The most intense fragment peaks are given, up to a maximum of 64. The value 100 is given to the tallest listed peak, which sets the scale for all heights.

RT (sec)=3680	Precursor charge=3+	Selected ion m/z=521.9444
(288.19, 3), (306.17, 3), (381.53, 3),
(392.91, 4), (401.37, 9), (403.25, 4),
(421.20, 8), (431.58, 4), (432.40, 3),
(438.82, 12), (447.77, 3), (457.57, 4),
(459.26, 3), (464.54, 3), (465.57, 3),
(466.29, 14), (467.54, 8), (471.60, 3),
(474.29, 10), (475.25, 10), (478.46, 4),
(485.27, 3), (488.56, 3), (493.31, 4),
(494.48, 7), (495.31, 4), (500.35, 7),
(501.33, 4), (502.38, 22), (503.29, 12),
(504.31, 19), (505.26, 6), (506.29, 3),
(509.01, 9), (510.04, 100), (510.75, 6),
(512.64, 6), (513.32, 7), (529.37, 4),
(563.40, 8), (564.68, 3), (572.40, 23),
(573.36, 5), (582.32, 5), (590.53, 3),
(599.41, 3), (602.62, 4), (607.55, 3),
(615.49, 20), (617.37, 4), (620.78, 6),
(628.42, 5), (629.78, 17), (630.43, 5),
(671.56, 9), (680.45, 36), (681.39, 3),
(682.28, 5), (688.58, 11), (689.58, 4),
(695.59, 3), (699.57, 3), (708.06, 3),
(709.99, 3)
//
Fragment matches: {"b3": 306.17, "y3": 401.37, "b4": 421.20, "y7^2": 438.82, "y8^2": 474.29, "b9^2": 475.25, "y4": 502.38, "y10^2": 572.40, "y5": 615.49, "b6": 617.37, "y11^2 or b12-H2O^2": 629.78, "y12-H2O^2": 671.56, "y12^2": 680.45}
Peptide matches:
1. GFTDPVANM[Oxidation]LTLIR (secure)
Calculated monoisotopic mass: 1562.8127 Da
Mass error: -0.8 ppm
Intensity explained: 34%
Bonds covered: 8 of 13

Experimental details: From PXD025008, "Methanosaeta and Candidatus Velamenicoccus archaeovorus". Conditions of this sample: run type: fraction series; organism: Methanosaeta and Candidatus Velamenicoccus archaeovorus (enrichment culture); material: cells; medium: methanogenic medium with limonene as carbon source; fraction: gel slice 10. The digesting enzyme was trypsin. Spectra were acquired by CID fragmentation; the instrument was LTQ Orbitrap Velos. MS2 resolution: low (0.5 m/z tolerance).